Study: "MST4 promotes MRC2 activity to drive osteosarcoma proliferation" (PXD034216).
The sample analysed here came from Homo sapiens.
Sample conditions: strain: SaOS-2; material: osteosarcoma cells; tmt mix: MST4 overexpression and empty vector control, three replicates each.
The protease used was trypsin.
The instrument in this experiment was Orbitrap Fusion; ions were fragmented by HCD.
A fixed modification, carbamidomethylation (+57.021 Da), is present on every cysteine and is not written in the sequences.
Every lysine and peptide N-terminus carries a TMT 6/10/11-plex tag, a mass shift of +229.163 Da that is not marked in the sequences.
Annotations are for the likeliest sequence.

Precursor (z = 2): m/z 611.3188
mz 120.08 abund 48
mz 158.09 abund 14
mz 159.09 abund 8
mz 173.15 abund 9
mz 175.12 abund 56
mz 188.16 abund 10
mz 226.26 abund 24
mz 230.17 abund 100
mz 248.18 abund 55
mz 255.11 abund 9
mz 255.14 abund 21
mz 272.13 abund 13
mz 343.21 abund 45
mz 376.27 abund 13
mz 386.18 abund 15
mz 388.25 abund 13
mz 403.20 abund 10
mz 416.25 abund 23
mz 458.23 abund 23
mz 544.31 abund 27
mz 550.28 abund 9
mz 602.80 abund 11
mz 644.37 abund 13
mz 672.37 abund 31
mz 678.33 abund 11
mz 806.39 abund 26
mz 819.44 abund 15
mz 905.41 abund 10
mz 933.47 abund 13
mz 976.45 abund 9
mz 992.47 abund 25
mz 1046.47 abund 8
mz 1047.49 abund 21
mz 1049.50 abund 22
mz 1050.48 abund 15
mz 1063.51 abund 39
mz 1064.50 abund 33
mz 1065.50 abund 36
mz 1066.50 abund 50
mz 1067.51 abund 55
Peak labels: imm(F) at 120.08, y1-17 at 158.09, imm(W) at 159.09, y1 at 175.12, whole tag at 230.17, y2-17 at 272.13, y3-17 at 386.18, a1 at 388.25, y3 at 403.20, b1 at 416.25, b2 at 544.31, y4 at 550.28, parent-17^2 at 602.80, a3 at 644.37, b3 at 672.37, y5 at 678.33, y6 at 806.39, b4 at 819.44, b5 at 933.47
Top candidate: WQQFNNR (0.99)
Formula: C52[13C]4H81N16[15N]O14
Precursor error: -1.9 ppm
Intensity explained: 46%
Cleavages seen: 6 of 6
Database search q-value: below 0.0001
From protein: Survival of motor neuron-related-splicing factor 30 (SMNDC1, O75940)
Residues: 178-184
Taxon: Homo sapiens
Neutral mass: 1220.623 Da
Order not fixed by the main ion series: none